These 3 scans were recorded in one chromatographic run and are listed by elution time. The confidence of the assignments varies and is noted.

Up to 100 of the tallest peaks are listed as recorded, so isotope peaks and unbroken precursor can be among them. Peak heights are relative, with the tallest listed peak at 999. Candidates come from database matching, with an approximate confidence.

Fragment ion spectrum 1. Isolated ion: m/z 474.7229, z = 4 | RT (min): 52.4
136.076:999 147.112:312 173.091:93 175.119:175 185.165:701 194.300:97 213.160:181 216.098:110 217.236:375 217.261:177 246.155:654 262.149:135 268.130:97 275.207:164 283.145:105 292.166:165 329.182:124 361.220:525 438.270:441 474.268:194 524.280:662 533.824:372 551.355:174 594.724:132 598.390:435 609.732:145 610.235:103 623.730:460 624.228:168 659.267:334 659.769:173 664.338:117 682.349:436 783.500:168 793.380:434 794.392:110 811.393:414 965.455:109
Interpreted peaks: none
Proposed peptides: unknown

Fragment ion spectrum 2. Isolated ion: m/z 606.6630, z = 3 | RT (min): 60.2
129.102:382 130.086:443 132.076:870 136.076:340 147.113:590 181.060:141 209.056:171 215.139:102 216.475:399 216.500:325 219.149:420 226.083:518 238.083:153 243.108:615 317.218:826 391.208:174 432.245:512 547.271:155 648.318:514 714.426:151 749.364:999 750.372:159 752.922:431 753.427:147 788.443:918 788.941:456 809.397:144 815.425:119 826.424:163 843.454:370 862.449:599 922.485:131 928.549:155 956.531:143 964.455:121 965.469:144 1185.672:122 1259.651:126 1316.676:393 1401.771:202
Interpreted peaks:
752.922  y13++
788.443  y14++
243.108  b2+
1316.676  b12+
226.083  b2-NH3+
136.076  imm. Y
753.427  y13++ isotope
788.941  y14++ isotope
Proposed peptides:
1) QNAYLEAELGVKVIDR - 40%

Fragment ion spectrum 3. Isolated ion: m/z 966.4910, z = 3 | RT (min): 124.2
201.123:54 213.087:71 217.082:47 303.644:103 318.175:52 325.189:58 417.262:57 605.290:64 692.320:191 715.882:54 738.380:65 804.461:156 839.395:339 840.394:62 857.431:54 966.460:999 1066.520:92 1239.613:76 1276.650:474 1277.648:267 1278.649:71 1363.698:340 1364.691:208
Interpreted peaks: none
Proposed peptides: not identified
Several fragments fit a peptide of similar m/z: ENKGDLVTVAETYISPINLFSGTENGK, charge 3, m/z 966.16; its peaks: y3+ 318.175, y6+ 605.290, y7+ 692.320, y8+ 839.395, b8+ 857.431, y10+ 1066.520, y12+ 1276.650

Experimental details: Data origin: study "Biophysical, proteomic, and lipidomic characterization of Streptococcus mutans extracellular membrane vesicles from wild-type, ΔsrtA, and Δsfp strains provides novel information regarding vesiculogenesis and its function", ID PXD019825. Source organism: Streptococcus mutans serotype C. The sample: material: cytoplasmic membrane; medium: Terleckyj defined medium; genotype: sfp deletion. Proteins were cut into peptides with trypsin. The instrument used was Q Exactive HF.